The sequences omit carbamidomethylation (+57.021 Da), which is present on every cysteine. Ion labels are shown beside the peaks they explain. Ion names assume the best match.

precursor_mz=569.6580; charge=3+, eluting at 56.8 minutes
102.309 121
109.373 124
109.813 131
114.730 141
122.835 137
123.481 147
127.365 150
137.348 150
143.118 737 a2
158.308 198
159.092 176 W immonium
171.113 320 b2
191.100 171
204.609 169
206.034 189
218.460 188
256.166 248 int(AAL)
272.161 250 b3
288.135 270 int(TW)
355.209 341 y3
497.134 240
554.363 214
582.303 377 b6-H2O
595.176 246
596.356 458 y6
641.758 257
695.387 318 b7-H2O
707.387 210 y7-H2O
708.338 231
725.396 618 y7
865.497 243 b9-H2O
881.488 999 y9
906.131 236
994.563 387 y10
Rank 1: GLTWAALLGVEGAIHAK - 90%
Mods: none
Elemental formula: C79H127N21O21
Mass error: +0.4 ppm
Share of listed intensity explained: 63%
Cleavages seen: 7 of 16
Source protein: TBC domain-containing protein kinase-like protein (TBCK, Q8TEA7)
Location: 473-489
Order not fixed by the main ion series: G1-L2, W4-L7, G9-V10, G12-I14, H15-K17

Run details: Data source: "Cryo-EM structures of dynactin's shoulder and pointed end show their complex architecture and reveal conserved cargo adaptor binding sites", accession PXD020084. The analysed material came from Homo sapiens. Purified dynactin crosslinked with BS3, acetone precipitated, reduced, alkylated, Lys-C/trypsin digested; crosslinks enriched by SCX or peptide SEC fractionation; nanoLC on 50 cm EASY-Spray column, Orbitrap Fusion Lumos data-dependent acquisition. Sample conditions: run type: fraction series; material: purified dynactin complex from brain; treatment: BS3 crosslinking; dose: 1.5 mM BS3; time: 2 hours crosslinking at 4 °C; extract: strong cation exchange crosslink enrichment; fraction: SCX fractions 16-17. Protein digestion was performed with trypsin. Acquisition instrument: Orbitrap Fusion Lumos.